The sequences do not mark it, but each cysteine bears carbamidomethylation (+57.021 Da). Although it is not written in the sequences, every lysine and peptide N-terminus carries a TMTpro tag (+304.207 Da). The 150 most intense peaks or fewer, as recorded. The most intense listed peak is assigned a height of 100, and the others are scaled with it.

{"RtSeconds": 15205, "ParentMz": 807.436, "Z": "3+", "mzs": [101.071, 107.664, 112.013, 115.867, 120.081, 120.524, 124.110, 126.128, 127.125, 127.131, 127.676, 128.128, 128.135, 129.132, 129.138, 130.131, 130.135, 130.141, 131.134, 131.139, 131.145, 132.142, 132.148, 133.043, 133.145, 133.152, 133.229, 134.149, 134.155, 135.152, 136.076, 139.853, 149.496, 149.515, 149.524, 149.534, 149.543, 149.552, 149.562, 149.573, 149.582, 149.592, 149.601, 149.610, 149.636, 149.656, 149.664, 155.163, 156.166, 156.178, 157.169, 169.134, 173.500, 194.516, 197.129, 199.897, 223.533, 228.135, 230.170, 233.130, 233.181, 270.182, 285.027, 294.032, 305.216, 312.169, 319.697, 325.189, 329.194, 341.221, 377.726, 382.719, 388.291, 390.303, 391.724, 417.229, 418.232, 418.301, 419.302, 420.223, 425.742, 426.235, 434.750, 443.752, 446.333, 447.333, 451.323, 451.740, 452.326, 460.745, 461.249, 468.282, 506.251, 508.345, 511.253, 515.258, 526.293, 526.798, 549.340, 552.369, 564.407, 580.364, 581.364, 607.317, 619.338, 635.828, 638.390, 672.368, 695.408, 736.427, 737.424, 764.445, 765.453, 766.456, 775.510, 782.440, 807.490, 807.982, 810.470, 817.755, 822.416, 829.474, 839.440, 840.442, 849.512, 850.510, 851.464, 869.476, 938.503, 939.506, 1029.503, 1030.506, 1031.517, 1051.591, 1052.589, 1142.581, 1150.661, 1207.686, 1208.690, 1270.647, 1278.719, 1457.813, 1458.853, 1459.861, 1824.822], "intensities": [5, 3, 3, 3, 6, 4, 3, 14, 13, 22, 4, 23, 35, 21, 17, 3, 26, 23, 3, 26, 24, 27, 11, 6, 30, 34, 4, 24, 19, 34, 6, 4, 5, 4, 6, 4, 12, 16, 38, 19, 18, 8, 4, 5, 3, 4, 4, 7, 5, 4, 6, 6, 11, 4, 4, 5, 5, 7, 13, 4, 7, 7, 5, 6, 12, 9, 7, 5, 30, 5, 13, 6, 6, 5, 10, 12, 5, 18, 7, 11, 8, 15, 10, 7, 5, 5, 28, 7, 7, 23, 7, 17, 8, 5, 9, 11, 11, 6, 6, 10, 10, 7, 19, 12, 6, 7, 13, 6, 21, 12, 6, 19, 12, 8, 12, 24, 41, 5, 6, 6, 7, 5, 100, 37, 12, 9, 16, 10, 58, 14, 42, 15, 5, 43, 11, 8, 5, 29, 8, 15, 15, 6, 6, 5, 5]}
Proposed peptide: YLGGSSCIAGVLVPVQGEPGR
Conf.: 99%
Mods: only the fixed ones | Theoretical neutral mass: 2419.2854 Da | Explained intensity: 59% | Protein match: Epiplakin (Eppk1, Q8R0W0) | Residues whose order the peaks leave open: P14-Q16, G17-E18, P19-R21
Assignments: [(329.194, "y3+"), (515.258, "y5+"), (839.440, "y8+"), (420.223, "y8++"), (938.503, "y9+"), (1051.591, "y10+"), (1150.661, "y11+"), (1207.686, "y12+"), (1278.719, "y13+"), (468.282, "b1+"), (581.364, "b2+"), (638.390, "b3+"), (695.408, "b4+"), (782.440, "b5+"), (869.476, "b6+"), (1029.503, "b7+"), (1142.581, "b8+"), (1270.647, "b10+"), (312.169, "y3-NH3+"), (822.416, "y8-NH3+"), (851.464, "b6-H2O+"), (169.134, "internal-VP-CO"), (197.129, "internal-VP"), (228.135, "internal-VQ"), (270.182, "internal-GVL"), (325.189, "internal-PVQ"), (341.221, "internal-IAGV"), (511.253, "internal-PVQGE"), (101.071, "imm. Q"), (133.043, "imm. C(cam)"), (136.076, "imm. Y"), (305.216, "cleaved tag"), (126.128, "reporter"), (127.125, "reporter"), (127.131, "reporter"), (128.128, "reporter"), (128.135, "reporter"), (129.132, "reporter"), (129.138, "reporter"), (130.131, "reporter"), (130.135, "reporter"), (130.141, "reporter"), (131.134, "reporter"), (131.139, "reporter"), (131.145, "reporter"), (132.142, "reporter"), (132.148, "reporter"), (133.145, "reporter"), (133.152, "reporter"), (134.149, "reporter"), (134.155, "reporter"), (135.152, "reporter"), (840.442, "y8+ 13C"), (939.506, "y9+ 13C"), (1030.506, "b7+ 13C"), (1031.517, "b7+ 13C2"), (1052.589, "y10+ 13C"), (1208.690, "y12+ 13C")]

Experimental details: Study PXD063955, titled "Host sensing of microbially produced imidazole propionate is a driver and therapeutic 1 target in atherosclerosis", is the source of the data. The sample was obtained from Mus musculus. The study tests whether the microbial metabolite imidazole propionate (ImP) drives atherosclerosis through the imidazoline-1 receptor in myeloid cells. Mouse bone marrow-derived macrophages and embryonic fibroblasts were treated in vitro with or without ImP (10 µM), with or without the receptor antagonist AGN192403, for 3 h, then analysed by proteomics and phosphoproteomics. The proteins underwent trypsin digestion. Fragmentation was carried out by HCD, with Orbitrap Fusion as the instrument.